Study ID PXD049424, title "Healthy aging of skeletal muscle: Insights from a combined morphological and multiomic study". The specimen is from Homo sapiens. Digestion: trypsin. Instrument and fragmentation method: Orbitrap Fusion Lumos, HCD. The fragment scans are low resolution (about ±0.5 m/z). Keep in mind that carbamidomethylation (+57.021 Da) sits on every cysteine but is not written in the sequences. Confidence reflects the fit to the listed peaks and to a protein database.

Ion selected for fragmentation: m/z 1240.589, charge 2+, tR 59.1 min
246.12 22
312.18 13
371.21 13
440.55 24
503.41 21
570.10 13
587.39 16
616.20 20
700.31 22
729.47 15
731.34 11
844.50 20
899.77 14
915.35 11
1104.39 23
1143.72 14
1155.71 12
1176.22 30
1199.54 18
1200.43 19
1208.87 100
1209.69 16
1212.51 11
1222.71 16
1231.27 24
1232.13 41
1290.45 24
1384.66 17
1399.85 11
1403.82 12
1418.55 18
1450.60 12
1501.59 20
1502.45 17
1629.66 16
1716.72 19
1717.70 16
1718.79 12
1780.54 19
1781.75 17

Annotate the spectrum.
246.12	y2
371.21	b3
570.10	b5-NH3
616.20	y5
700.31	b6
729.47	y6
844.50	y7
915.35	b8
1104.39	y9
1176.22	y20++
1231.27	precursor-H2O++
1290.45	y11
1418.55	y12
1780.54	y15

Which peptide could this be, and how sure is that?
KLETDISQM(ox)QGEMEDILQEAR, 0.98

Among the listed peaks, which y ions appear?
y2, y5, y6, y7, y9, y11, y12, y15 and y20.

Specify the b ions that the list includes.
b3, b6 and b8.